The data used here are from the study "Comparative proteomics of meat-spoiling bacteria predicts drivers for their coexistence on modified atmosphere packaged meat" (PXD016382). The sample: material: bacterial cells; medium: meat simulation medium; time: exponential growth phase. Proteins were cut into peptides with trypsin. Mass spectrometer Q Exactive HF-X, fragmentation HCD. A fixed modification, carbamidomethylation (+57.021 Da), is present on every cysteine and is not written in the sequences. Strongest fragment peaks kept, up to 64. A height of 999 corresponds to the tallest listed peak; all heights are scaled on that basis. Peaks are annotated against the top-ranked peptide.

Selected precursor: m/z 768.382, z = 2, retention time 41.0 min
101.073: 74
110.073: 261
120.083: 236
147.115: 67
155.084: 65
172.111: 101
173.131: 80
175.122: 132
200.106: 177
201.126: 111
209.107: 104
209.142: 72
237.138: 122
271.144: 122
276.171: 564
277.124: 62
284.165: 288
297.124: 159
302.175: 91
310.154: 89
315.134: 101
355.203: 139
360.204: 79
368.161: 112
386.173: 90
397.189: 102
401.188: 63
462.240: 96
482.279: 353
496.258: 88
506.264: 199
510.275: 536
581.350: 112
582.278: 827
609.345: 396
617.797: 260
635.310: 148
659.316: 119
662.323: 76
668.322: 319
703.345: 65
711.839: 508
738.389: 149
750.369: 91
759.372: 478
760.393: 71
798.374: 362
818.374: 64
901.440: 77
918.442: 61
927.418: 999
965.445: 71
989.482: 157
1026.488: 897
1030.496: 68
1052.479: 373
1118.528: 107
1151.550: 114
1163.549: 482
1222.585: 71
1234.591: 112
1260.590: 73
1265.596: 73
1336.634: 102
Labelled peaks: {"y1": 175.122, "y2": 276.171, "y4": 506.264, "y5": 635.310, "y6": 798.374, "y7": 927.418, "y8": 1026.488, "y9": 1163.549, "y9++": 582.278, "y10": 1234.591, "y10++": 617.797, "y11++": 668.322, "y12++": 711.839, "b2": 201.126, "b3": 302.175, "b5": 510.275, "b6": 609.345, "b7": 738.389, "b9": 1030.496, "b11": 1260.590, "y11-H2O++": 659.316, "b3-H2O": 284.165, "b4-H2O": 355.203, "a2": 173.131, "a5": 482.279, "a6": 581.350, "prec-H2O++": 759.372, "internal-AH": 209.107, "internal-HV-CO": 209.142, "internal-HV": 237.138, "internal-TAH": 310.154, "internal-STAH": 397.189, "imm H": 110.073}
Top candidate: ISTAHVEYETETR
Probability: 99%
Lower-ranked matches: none
PTMs: none | Calculated monoisotopic mass: 1534.7264 Da | Share of listed intensity explained: 75% | Measured neutral mass: 1534.749 Da | Specificity: one end was not made by the enzyme | Order taken from the database: T10-E11